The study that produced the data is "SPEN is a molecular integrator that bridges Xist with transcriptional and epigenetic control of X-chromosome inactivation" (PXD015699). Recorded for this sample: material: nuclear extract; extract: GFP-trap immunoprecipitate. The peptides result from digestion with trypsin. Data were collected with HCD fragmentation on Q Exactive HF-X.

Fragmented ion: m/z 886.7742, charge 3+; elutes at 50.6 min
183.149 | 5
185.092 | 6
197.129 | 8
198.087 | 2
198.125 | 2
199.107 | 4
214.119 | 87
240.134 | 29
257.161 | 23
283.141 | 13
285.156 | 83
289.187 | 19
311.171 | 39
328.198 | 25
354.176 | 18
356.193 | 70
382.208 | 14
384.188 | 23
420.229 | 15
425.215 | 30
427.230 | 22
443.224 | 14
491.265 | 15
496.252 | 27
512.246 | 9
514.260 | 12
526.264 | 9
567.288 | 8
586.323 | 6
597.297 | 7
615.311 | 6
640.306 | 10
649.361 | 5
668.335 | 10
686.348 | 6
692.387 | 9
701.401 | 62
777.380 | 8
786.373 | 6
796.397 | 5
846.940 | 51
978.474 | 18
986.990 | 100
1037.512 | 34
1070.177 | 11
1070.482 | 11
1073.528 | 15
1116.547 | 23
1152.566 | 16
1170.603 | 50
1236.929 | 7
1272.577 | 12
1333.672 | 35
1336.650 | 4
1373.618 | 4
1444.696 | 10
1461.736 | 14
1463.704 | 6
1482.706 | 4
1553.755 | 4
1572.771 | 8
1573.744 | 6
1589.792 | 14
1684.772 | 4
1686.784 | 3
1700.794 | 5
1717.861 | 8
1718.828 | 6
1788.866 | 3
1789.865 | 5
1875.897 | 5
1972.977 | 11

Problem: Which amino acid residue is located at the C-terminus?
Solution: Lysine (K).

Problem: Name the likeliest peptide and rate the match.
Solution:
1. AAAAAASATPSAQQQYGFQHPLAMAAK (99%)

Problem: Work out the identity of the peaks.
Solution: y(18)++ at 986.990; b(3) at 214.119; b(4) at 285.156; b(5) at 356.193; y(7) at 701.401; y(11) at 1170.603; y(12) at 1333.672; y(19)++ at 1037.512; b(7)-H2O at 496.252; a(5) at 328.198; a(4) at 257.161; y(21)++ at 1116.547; internal PSAQ at 384.188; b(6) at 427.230; y(3) at 289.187; y(18)-NH3++ at 978.474; y(4) at 420.229; y(5) at 491.265; y(13) at 1461.736; y(14) at 1589.792; b(7) at 514.260; y(18) at 1972.977; y(13)-NH3 at 1444.696; internal PSAQQQ at 640.306; b(9)-H2O at 668.335; internal PSAQQ at 512.246; y(14)-NH3 at 1572.771; b(8)-H2O at 567.288; y(15) at 1717.861; b(9) at 686.348; internal PS at 185.092; internal TP at 199.107

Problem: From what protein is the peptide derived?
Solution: Splicing factor 1 (Sf1, D3YZC9), residues 503 to 529.

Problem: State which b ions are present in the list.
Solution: b3, b4, b5, b6, b7 and b9.

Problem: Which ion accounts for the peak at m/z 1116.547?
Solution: The ion at m/z 1116.547 is y(21)++, corresponding to the last 21 residues (SATPSAQQQYGFQHPLAMAAK), charge 2+.